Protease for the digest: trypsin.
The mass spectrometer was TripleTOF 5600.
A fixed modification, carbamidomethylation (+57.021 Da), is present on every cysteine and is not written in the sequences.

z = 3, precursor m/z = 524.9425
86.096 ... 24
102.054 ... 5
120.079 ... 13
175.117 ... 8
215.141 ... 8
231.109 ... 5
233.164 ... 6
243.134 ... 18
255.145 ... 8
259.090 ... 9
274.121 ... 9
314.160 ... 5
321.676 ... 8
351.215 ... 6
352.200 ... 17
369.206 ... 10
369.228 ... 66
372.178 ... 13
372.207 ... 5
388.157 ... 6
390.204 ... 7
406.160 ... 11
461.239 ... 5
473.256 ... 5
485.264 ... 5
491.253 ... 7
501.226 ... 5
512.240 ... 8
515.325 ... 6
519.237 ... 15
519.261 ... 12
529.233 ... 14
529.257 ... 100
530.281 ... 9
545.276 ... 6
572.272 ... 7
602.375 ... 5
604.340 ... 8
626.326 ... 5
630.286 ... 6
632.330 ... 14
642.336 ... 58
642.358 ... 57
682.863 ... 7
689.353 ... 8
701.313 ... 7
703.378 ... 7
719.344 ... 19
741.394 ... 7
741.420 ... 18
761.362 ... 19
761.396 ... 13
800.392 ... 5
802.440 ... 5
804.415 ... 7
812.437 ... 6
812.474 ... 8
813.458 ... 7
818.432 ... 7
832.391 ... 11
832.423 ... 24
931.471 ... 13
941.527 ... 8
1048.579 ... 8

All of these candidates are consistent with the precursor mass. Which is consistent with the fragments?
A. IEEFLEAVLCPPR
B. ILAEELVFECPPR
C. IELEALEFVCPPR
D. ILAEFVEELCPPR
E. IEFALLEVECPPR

A

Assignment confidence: 99%
Peak annotations: 86.096: imm. L/I, 102.054: imm. E, 120.079: imm. F, 175.117: y1, 215.141: a2, 243.134: b2, 255.145: y2-NH3, 259.090: internal-EE, 274.121: internal-LC, 321.676: y5^2, 351.215: y3-H2O, 352.200: y3-NH3, 369.228: y3, 372.178: b3, 390.204: internal-EFL, 406.160: internal-EEF, 461.239: internal-FLEA, 491.253: a4, 501.226: b4-H2O, 519.237: b4, 519.261: precursor-NH3^3, 529.257: y4, 632.330: b5, 642.336: y5, 741.420: y6, 761.362: b6, 804.415: a7, 812.437: y7, 832.423: b7, 931.471: b8